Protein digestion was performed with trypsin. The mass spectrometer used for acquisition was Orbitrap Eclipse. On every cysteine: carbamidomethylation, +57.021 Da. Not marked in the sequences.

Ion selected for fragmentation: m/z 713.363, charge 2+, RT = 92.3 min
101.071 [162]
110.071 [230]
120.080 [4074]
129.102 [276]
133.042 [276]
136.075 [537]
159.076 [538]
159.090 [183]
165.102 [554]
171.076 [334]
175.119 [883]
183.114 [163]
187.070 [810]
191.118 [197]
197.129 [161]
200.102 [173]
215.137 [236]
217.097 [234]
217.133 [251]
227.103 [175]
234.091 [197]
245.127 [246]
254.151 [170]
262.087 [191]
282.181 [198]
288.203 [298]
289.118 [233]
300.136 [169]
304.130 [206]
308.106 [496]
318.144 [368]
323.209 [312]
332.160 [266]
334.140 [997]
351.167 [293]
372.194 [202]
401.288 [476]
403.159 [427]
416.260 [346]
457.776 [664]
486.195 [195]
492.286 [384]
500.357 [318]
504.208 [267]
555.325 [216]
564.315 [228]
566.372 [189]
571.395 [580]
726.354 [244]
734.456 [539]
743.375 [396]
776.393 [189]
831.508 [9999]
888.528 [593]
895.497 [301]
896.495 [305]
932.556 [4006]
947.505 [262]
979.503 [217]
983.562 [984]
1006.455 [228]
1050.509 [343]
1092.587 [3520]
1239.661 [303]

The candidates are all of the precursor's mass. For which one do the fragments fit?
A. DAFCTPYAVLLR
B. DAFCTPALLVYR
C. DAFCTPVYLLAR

Choice A, DAFCTPYAVLLR. Per candidate, the matched b and y ions number 13 for A, 9 for B and 9 for C.

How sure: confident, 99%
Fragment ions: [(120.08, "immonium F"), (133.04, "immonium C(cam)"), (136.08, "immonium Y"), (159.08, "a2"), (175.12, "y1"), (187.07, "b2"), (234.09, "CT-28 internal"), (262.09, "CT internal"), (288.20, "y2"), (308.11, "FC internal"), (332.16, "PYA internal"), (334.14, "b3"), (401.29, "y3"), (416.26, "y7^2"), (457.78, "y8-18^2"), (500.36, "y4"), (571.40, "y5"), (734.46, "y6"), (831.51, "y7"), (932.56, "y8"), (1092.59, "y9"), (1239.66, "y10")]